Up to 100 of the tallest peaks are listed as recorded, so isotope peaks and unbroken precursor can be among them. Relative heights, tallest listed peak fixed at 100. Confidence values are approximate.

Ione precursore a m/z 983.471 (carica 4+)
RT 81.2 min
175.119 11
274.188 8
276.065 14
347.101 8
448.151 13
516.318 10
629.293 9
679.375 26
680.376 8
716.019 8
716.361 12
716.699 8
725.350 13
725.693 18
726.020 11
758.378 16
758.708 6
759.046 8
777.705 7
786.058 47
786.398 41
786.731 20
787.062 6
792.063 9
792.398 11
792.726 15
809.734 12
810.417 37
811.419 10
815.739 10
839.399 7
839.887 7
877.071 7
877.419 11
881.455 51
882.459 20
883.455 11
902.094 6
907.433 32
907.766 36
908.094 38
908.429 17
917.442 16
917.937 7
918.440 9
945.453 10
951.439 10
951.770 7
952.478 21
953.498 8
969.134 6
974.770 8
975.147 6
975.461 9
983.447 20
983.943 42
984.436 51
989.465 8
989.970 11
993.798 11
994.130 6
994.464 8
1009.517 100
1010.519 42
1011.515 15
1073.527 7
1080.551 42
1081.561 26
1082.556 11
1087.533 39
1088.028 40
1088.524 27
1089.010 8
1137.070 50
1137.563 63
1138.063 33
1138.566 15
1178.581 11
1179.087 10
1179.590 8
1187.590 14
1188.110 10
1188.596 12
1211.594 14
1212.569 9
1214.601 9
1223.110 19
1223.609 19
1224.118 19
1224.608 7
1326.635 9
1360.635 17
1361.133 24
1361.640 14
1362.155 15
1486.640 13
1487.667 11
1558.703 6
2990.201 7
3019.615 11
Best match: IRDEDKESTFGYVHGVSGPVVTAC[Carbamidomethyl]DMAGAAMYELVR
Estimated probability: 0.99
Modified residues: carbamidomethylation on C24; Elemental formula: C169H264N46O56S3; Bonds covered: 19 of 35; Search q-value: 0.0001; Protein: V-type proton ATPase catalytic subunit A (Atp6v1a, P50516); Stretches of unproven order: I1-D5, K6-H14, G15-V16, S17-G18, P19-V20, E33-L34
Assignments: 175.12 y(1), 274.19 y(2), 516.32 y(4), 679.38 y(5), 810.42 y(6), 881.46 y(7), 952.48 y(8), 1009.52 y(9), 1080.55 y(10), 1211.59 y(11), 1326.64 y(12), 1486.64 y(13), 629.29 b(5), 839.40 b(14)(2+), 917.44 b(16)(2+), 989.47 b(18)(2+), 1087.53 b(20)(2+), 725.35 b(20)(3+), 1137.07 b(21)(2+), 758.38 b(21)(3+), 1187.59 b(22)(2+), 792.06 b(22)(3+), 1223.11 b(23)(2+), 815.74 b(23)(3+), 1360.64 b(25)(2+), 907.43 b(25)(3+), 974.77 b(27)(3+), 993.80 b(28)(3+), 1178.58 b(22)-18(2+), 1214.60 b(23)-17(2+), 276.07 internal-C[Carbamidomethyl]D, 347.10 internal-AC[Carbamidomethyl]D, 448.15 internal-TAC[Carbamidomethyl]D, 680.38 y(5) M+1, 758.71 b(21)(3+) M+1, 759.05 b(21)(3+) M+2, 792.40 b(22)(3+) M+1, 792.73 b(22)(3+) M+2, 811.42 y(6) M+1, 882.46 y(7) M+1, 883.46 y(7) M+2, 907.77 b(25)(3+) M+1, 908.09 b(25)(3+) M+2, 908.43 b(25)(3+) M+3, 917.94 b(16)(2+) M+1, 918.44 b(16)(2+) M+2, 989.97 b(18)(2+) M+1, 994.13 b(28)(3+) M+1, 994.46 b(28)(3+) M+2, 1010.52 y(9) M+1, 1011.52 y(9) M+2, 1081.56 y(10) M+1, 1082.56 y(10) M+2, 1088.03 b(20)(2+) M+1, 1088.52 b(20)(2+) M+2, 1137.56 b(21)(2+) M+1, 1138.06 b(21)(2+) M+2, 1138.57 b(21)(2+) M+3, 1179.09 b(22)-18(2+) M+1, 1179.59 b(22)-18(2+) M+2, 1223.61 b(23)(2+) M+1, 1224.12 b(23)(2+) M+2, 1361.13 b(25)(2+) M+1, 1361.64 b(25)(2+) M+2

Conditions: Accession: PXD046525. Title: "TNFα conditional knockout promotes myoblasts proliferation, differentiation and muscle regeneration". This sample is of Mus musculus origin. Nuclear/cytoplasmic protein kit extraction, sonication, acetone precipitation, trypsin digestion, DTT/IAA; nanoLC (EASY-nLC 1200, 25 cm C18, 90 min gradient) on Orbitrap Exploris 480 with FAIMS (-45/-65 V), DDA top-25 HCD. The sample: material: primary myoblasts; genotype: floxed control (Tnf flox); time: 2 days differentiation; extract: nuclear protein fraction. Digested with trypsin. Setup: Orbitrap Exploris 480, HCD.